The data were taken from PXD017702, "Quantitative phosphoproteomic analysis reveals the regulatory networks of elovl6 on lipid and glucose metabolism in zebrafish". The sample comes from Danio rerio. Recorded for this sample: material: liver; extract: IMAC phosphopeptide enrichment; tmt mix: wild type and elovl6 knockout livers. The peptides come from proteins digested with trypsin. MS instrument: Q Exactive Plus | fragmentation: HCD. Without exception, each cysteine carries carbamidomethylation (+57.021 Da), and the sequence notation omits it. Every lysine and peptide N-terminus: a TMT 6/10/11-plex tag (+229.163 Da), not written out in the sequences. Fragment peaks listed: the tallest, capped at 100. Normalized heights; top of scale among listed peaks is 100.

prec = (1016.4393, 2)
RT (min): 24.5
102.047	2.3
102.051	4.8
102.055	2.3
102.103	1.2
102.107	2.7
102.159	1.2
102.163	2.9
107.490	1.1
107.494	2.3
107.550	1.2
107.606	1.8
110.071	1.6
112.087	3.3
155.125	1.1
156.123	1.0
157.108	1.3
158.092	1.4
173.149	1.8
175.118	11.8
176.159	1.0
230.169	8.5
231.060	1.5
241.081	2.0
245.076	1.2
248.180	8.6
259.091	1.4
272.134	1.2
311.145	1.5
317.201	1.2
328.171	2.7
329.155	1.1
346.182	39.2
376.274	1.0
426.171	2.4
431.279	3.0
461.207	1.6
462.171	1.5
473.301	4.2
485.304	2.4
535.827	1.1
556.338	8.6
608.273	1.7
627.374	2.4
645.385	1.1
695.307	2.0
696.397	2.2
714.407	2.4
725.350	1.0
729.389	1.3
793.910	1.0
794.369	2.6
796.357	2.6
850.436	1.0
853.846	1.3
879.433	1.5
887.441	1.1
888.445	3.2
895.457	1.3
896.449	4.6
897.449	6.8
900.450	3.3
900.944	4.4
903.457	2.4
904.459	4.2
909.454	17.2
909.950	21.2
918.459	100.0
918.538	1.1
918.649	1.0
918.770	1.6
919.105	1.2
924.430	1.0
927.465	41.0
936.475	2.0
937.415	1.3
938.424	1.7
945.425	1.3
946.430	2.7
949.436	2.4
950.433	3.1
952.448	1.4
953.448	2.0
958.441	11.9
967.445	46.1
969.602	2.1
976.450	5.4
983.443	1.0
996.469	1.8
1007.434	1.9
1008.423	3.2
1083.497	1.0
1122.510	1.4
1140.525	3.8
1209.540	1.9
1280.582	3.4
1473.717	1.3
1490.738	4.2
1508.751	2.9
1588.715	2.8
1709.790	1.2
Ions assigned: 175.118 (y1 +R) | 346.182 (y3 +GN) | 461.207 (y4 +D) | 608.273 (y5 +F) | 695.307 (y6 +S) | 796.357 (y7 +T) | 996.469 (y9 +SI) | 1083.497 (y10 +S) | 1140.525 (y11 +G) | 317.201 (b1 +S) | 473.301 (b2 +R) | 725.350 (b4 +T[+79.9663]A) | 157.108 (y1-18) | 158.092 (y1-17) | 272.134 (y2-17) | 328.171 (y3-18) | 329.155 (y3-17) | 1122.510 (y11-18) | 1209.540 (y12-98) | 1280.582 (y13-98) | 556.338 (b3-98) | 627.374 (b4-98) | 794.369 (b5-98) | 938.424 (b7-98) | 1588.715 (b13-98) | 967.445 (precursor-98(2+)) | 1007.434 (precursor-18(2+)) | 112.087 (immonium R-17) | 230.169 (cleaved tag)
Putative peptide: SRT[+79.9663]AS[+79.9663]GSSITSFDGNR
Estimated confidence: 85%
Next best: SRT[+79.9663]ASGS[+79.9663]SITSFDGNR 10%
Modifications: phosphorylation on T3 and phosphorylation on S5; Chemical formula: C73[13C]4H129N24[15N]O35P2; Share of listed intensity explained: 33%; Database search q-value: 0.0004; Protein: Protein NDRG1a isoform X1 (ndrg1a, A0AC58HZ95); Precursor neutral mass: 2030.864 Da